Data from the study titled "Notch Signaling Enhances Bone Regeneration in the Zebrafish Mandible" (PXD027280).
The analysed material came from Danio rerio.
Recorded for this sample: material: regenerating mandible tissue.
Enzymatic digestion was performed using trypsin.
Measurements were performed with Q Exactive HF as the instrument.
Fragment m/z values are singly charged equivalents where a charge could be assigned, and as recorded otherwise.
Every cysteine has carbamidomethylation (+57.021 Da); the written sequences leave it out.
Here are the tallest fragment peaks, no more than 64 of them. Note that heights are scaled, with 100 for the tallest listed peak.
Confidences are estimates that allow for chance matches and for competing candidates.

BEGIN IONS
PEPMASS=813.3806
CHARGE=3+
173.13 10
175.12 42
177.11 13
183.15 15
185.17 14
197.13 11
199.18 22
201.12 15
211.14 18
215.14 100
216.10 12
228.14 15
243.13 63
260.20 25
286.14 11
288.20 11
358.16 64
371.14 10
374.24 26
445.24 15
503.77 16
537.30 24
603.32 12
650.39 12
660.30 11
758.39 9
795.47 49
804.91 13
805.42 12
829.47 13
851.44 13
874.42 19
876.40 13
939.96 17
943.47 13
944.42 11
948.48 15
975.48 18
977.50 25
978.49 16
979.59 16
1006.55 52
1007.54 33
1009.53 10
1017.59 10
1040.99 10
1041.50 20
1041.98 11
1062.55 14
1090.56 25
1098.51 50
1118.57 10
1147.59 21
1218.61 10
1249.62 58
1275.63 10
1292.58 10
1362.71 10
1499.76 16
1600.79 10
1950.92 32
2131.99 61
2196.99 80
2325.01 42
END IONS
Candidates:
1. IEDMAMM[Oxidation]THLNEPCVLYNLK, probability 80%
2. IEDMAM[Oxidation]MTHLNEPCVLYNLK, probability 15%
Measured neutral mass: 2437.120 Da
Assigned peaks (best match):
260.20  y2
374.24  y3
537.30  y4
650.39  y5
1006.55  y8
503.77  y8++
1249.62  y10
1362.71  y11
1499.76  y12
1600.79  y13
874.42  y14++
939.96  y15++
975.48  y16++
1040.99  y17++
1098.51  y18++
2325.01  y19
243.13  b2
358.16  b3
1118.57  y9-NH3
943.47  y16-CH4SO++
2131.99  y18-CH4SO
215.14  a2
228.14  LN internal
1041.50  y17++ isotope